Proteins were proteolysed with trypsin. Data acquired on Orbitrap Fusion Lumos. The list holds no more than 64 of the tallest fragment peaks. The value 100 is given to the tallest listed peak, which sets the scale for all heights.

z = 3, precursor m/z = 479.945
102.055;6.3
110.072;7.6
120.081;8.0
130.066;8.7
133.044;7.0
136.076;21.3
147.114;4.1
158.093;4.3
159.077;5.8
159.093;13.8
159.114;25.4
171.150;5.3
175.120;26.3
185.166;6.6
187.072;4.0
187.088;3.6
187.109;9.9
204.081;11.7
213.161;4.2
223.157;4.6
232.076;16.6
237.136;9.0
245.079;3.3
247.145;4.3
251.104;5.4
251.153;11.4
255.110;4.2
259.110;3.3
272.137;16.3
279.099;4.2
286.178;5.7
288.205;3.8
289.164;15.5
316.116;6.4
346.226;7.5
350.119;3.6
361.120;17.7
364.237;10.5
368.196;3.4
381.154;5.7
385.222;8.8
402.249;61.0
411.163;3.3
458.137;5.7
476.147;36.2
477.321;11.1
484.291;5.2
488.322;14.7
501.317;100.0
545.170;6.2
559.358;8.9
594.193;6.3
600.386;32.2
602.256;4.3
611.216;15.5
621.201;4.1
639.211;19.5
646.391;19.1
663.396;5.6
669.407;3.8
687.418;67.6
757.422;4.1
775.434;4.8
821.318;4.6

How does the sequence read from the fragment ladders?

The precursor sits at m/z 479.945 with charge 3+, so the neutral mass is 1436.813 Da.

Start at 19.018 (water plus a proton) and follow the y series from the C-terminus:
y1 175.120: +156.102 = R
y2 288.205: +113.085 = L/I
y4 488.322: +200.117 = a gap consistent with L/I + S, or T + V
y5 559.358: +71.036 = A
y6 646.391: +87.033 = S
y7 775.434: +129.043 = E
From the last y ion to the intact peptide (MH+): 662.39 = an unassigned stretch

b ladder, read from the N-terminal end, beginning with a proton (1.007):
b2 251.153: +250.146 = a gap consistent with H + L/I
b3 364.237: +113.084 = L/I
b4 477.321: +113.084 = L/I
b5 663.396: +186.075 = W

From these steps alone: <250.146>LLWESA<200.117>LR. L is written for L/I.

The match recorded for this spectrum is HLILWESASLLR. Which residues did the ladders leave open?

- HL: calculated 250.143, observed 250.146
- SL: calculated 200.116, observed 200.117
The peptide's calculated mass is 1436.814 Da.

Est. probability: 0.99
Fragment ions: 175.120 [y1], 646.391 [y6], 488.322 [y4], 159.093 [immonium W], 251.153 [b2], 477.321 [b4], 364.237 [b3], 559.358 [y5], 110.072 [immonium H], 346.226 [b3-H2O], 102.055 [immonium E], 663.396 [b5], 775.434 [y7], 223.157 [a2], 158.093 [y1-NH3], 757.422 [y7-H2O], 288.205 [y2]